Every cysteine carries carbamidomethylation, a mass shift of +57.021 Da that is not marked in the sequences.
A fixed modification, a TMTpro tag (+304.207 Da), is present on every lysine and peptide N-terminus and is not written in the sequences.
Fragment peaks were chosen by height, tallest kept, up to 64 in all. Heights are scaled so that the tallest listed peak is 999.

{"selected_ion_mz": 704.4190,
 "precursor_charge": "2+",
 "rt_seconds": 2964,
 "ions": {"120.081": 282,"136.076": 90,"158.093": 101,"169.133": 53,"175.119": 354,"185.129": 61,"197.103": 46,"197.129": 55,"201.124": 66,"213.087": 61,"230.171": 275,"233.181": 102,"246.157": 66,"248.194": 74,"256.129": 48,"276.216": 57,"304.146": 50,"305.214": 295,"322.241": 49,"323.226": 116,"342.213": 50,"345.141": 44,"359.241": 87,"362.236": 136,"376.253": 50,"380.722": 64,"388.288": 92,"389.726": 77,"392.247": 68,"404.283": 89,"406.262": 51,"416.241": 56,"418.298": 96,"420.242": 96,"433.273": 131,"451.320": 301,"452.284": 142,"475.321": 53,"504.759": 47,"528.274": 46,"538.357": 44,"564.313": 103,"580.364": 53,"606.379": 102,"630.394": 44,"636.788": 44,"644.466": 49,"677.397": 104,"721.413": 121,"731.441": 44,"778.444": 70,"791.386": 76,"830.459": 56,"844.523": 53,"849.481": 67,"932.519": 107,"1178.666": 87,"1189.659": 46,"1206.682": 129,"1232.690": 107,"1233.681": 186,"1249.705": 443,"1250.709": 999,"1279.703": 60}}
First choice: GAMLTATVLAR
P(correct): 0.99
Not ruled out: none
Molecular formula: C55[13C]7H111N15[15N]2O17S
Precursor mass error: -0.4 ppm
Backbone bonds with an ion: 9 of 10
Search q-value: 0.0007
From protein: Intercellular adhesion molecule 5 (Icam5, D4A435)
Residues: 178-188
Observed mass: 1406.823 Da
Order taken from the database: T7-V8
Annotated peaks: y1-17 = 158.093 | y1 = 175.119 | y2 = 246.157 | cleaved tag = 305.214 | y3-17 = 342.213 | y3 = 359.241 | b1 = 362.236 | b2 = 433.273 | b3 = 564.313 | y6 = 630.394 | b4 = 677.397 | y7 = 731.441 | b5 = 778.444 | y8 = 844.523 | b6 = 849.481 | b7-18 = 932.519

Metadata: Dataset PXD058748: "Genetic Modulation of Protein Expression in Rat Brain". The origin of the sample is Rattus norvegicus. Sample details: material: whole brain. The proteins were cleaved with trypsin. Fragmentation: HCD; instrument: Orbitrap Fusion.